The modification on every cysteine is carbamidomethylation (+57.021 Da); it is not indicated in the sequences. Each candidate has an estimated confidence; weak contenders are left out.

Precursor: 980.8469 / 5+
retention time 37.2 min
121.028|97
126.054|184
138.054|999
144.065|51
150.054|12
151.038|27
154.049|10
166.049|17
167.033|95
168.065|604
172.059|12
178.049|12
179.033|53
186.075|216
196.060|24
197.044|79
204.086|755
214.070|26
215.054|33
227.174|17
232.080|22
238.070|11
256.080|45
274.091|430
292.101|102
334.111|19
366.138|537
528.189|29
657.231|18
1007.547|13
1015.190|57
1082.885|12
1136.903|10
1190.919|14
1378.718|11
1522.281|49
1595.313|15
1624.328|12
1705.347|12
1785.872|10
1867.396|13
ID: no confident match

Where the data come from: The sample was prepared from Equus caballus. The sample: material: pregnant mare serum gonadotropin product; product: company A. Digestion protease: trypsin. For these measurements the instrument was Q Exactive.